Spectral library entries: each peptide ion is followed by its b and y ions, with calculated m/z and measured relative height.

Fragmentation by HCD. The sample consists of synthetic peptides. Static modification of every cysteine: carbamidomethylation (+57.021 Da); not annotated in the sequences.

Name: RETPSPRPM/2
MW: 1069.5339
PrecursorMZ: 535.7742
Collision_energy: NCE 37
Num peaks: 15
247.111 100 y2
286.151 14 b2
342.679 3 y6(2+)
387.199 15 b3
403.212 1 y3
412.722 82 b7(2+)
461.249 10 b8(2+)
484.251 4 b4
500.265 15 y4
571.283 64 b5
587.297 6 y5
668.336 10 b6
684.350 50 y6
785.397 35 y7
914.440 27 y8

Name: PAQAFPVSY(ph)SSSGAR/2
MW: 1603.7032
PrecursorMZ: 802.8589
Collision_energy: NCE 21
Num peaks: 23
169.097 1 b2
175.119 1 y1
297.156 17 b3
303.178 1 y3
368.193 22 b4
390.210 1 y4
477.242 1 y5
515.261 64 b5
545.732 2 y10(2+)
564.274 2 y6
612.314 2 b6
619.266 2 y11(2+)
711.382 5 b7
718.814 12 y13(2+)
754.332 4 y14(2+)
798.414 2 b8
807.303 3 y7
894.335 7 y8
993.404 2 y9
1090.456 100 y10
1237.525 20 y11
1308.562 9 y12
1430.599 1 b14

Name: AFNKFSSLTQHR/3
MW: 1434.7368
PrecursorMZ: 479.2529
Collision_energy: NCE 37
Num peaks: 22
156.593 3 y2(2+)
175.119 86 y1
219.113 17 b2
271.146 13 y4(2+)
312.178 42 y2
333.156 7 b3
371.204 3 y6(2+)
414.720 4 y7(2+)
440.236 48 y3
461.251 7 b4
488.254 4 y8(2+)
541.284 100 y4
552.301 5 y9(2+)
608.319 10 b5
609.323 8 y10(2+)
654.368 25 y5
695.351 5 b6
741.400 28 y6
782.383 8 b7
828.432 57 y7
975.501 48 y8
1103.596 3 y9

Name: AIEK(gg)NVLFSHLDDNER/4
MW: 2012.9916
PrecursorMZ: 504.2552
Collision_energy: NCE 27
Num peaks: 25
175.119 3 y1
185.128 15 b2
314.171 2 b3
335.680 1 b5(2+)
385.214 4 b6(2+)
415.867 3 y10(3+)
418.204 6 y3
449.704 28 y7(2+)
456.254 3 b11(3+)
493.220 29 y8(2+)
533.231 5 y4
556.309 2 b4
566.755 88 y9(2+)
567.617 5 y13(3+)
610.631 11 y14(3+)
623.297 100 y10(2+)
670.352 9 b5
672.831 11 y11(2+)
729.852 11 y12(2+)
761.342 17 y6
769.420 12 b6
850.921 2 y13(2+)
898.401 5 y7
985.433 6 y8
1132.502 1 y9

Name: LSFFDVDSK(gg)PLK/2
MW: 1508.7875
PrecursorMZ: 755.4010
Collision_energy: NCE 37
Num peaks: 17
147.113 19 y1
201.123 21 b2
260.197 9 y2
348.192 5 b3
357.250 100 y3
495.260 2 b4
581.809 1 y9(2+)
599.388 16 y4
610.287 3 b5
655.343 3 y10(2+)
686.420 37 y5
801.446 42 y6
900.515 28 y7
1015.542 50 y8
1162.610 30 y9
1309.679 5 y10
1396.711 3 y11